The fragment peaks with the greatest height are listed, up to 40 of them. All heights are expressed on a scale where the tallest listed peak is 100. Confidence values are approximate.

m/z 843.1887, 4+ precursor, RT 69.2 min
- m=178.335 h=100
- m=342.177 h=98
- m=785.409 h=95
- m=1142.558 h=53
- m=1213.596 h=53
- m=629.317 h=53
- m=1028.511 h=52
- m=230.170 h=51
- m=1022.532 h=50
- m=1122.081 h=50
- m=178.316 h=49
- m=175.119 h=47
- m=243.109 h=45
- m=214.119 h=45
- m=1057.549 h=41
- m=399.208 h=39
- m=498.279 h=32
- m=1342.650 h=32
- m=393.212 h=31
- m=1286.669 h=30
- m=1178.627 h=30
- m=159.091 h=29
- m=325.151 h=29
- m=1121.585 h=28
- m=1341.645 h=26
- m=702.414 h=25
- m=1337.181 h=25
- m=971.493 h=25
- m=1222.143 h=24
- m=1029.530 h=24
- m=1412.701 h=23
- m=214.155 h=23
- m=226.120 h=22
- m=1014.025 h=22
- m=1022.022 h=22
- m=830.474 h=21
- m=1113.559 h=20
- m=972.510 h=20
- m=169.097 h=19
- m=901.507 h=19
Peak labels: [(175.12, "y1"), (399.21, "y3"), (498.28, "y4"), (629.32, "y5"), (785.41, "y7"), (393.21, "y7²⁺"), (971.49, "y8"), (1028.51, "y9"), (1142.56, "y10"), (1213.60, "y11"), (1341.65, "y12"), (1412.70, "y13"), (1022.02, "y16²⁺"), (1057.55, "y17²⁺"), (1121.59, "y18²⁺"), (972.51, "y25³⁺"), (214.12, "b2"), (342.18, "b3"), (325.15, "b3-NH3"), (243.11, "internal NQ"), (702.41, "internal AC[Carbamidomethyl]K[TMT6plex]L"), (159.09, "imm(W)"), (230.17, "intact tag"), (1022.53, "y16²⁺ iso1"), (1122.08, "y18²⁺ iso1"), (1342.65, "y12 iso1")]
Ranked matches: {"VNQIGSVTESLQAC[Carbamidomethyl]K[TMT6plex]LAQANGWGVMVSHR": 0.99}
Modified residues: carbamidomethylation on C14 and a TMT 6/10/11-plex tag on K15; Elemental formula: C141[13C]4H238N43[15N]O44S2; Share of listed intensity explained: 72%; Bond coverage: 17 of 28; Protein match: Alpha-enolase (ENO1, P06733); Measured neutral mass: 3368.726 Da; Order not fixed by the main ion series: V1-N2, G5-L11, C14-L16, G23-V24, S27-H28

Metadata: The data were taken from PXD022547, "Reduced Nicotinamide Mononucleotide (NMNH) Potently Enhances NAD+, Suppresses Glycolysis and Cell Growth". Source species: Homo sapiens. Conditions of this sample: material: cultured cells. Proteolytic enzyme: trypsin. MS instrument: Orbitrap Fusion Lumos | fragmentation: HCD.